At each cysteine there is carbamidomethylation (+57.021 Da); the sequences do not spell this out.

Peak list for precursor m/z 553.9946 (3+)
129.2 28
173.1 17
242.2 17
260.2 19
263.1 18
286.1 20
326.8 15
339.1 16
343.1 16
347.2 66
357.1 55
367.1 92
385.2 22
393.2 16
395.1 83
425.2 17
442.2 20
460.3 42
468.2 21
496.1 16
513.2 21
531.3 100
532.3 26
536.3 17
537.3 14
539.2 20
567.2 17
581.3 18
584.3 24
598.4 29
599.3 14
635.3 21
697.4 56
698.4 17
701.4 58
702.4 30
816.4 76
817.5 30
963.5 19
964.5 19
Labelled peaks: 260.2 -> y2, 347.2 -> y3, 460.3 -> y4, 531.3 -> y5, 701.4 -> y7, 816.4 -> y8, 963.5 -> y9, 598.4 -> b5, 697.4 -> b6, 513.2 -> y5-H2O, 581.3 -> b5-NH3, 242.2 -> b2 or y2-H2O, 442.2 -> y4-H2O or a4, 532.3 -> y5 isotope, 599.3 -> b5 isotope, 698.4 -> b6 isotope, 702.4 -> y7 isotope, 817.5 -> y8 isotope
Top candidate: IKLDQVFDGLAISLK [0.98]
Molecular formula: C77H130N18O22; Calculated mass: 1658.9607 Da; Error: +0.8 ppm; Explained intensity: 53%; Bonds covered: 8 of 14; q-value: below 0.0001; From protein: Aminopeptidase N (Tery_0295, Q119P9); Organism: Trichodesmium erythraeum; Measured neutral mass: 1658.962 Da

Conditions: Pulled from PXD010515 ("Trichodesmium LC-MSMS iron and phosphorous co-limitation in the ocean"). The sample under study is from Trichodesmium erythraeum IMS101. Experimental condition: strain: IMS101. Digestion: trypsin. Spectra were acquired on Orbitrap Fusion. Fragment tolerance: 0.5 m/z.